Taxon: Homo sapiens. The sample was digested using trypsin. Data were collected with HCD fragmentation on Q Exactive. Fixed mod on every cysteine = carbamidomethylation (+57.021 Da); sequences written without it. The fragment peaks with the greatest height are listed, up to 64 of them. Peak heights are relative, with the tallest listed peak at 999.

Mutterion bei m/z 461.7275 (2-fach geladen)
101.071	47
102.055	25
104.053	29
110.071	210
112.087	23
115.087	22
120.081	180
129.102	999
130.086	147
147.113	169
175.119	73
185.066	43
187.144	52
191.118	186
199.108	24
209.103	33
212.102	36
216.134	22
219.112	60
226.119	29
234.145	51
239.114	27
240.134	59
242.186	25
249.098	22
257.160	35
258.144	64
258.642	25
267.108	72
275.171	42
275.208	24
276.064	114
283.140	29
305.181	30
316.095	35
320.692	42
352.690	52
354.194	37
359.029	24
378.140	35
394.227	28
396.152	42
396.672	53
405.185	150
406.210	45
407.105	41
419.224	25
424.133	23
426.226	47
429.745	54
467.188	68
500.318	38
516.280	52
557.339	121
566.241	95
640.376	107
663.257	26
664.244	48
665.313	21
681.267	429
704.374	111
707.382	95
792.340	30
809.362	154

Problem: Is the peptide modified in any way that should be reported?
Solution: Modifications to report: none.

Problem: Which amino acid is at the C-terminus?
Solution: K, lysine.

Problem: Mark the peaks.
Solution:
m/z 147.113: y_1 +K
m/z 275.171: y_2 +Q
m/z 406.210: y_3 +M
m/z 566.241: y_4 +C
m/z 681.267: y_5 +D
m/z 809.362: y_6 +K
m/z 405.185: y_6^2
m/z 242.186: b_2 +LK
m/z 129.102: y_1-18
m/z 130.086: y_1-17
m/z 257.160: y_2-18
m/z 258.144: y_2-17
m/z 663.257: y_5-18
m/z 664.244: y_5-17
m/z 792.340: y_6-17
m/z 396.672: y_6-17^2
m/z 407.105: int. DCM
m/z 101.071: immonium Q
m/z 104.053: immonium M

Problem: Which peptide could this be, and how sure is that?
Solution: LKDCMQK (0.99)

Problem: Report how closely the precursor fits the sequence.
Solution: The m/z should be 461.7279 in theory, so the error is -0.8 ppm.

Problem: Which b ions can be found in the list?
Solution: b2.